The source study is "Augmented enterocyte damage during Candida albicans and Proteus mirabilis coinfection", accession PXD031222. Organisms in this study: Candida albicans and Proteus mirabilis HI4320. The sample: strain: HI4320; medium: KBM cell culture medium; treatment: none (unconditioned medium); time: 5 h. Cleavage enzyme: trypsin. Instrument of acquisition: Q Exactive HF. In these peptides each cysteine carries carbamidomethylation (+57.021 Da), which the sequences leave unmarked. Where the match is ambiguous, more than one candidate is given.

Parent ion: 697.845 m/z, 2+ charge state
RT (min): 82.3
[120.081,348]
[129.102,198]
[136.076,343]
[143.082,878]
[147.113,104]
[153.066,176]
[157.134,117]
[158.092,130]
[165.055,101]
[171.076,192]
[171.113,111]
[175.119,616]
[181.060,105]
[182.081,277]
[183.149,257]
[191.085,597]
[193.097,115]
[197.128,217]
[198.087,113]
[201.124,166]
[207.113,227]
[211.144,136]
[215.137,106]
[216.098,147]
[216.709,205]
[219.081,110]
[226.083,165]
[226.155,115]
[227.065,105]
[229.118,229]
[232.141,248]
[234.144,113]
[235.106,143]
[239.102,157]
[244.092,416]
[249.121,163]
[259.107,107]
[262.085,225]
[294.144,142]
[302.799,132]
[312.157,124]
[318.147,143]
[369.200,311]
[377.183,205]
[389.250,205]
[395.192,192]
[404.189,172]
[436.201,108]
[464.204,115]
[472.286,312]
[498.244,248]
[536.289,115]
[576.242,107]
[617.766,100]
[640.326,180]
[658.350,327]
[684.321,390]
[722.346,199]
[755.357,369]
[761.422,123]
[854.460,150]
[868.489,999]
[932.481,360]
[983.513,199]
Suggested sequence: [Gln->pyro-Glu]-QISTNLAWEGHR (prob. 0.99)
Modifications: cyclisation to pyroglutamate on the N-terminus | Backbone bonds with an ion: 6 of 11 | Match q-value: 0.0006 | Protein's organism: Proteus mirabilis | Measured neutral mass: 1393.675 Da
Peak labels:
158.092 y1-NH3
175.119 y1
197.128 a2
207.113 b2-H2O
294.144 b3-H2O
312.157 b3
369.200 y3
395.192 b4-H2O
498.244 y4
640.326 b6
684.321 y5
755.357 y6
Another precursor seems to contribute: SMQDPIADM[Oxidation]LTR, 2+, precursor 697.33. Ions: b2 219.081, y3 389.250, y4 536.289, y6 722.346, y8 932.481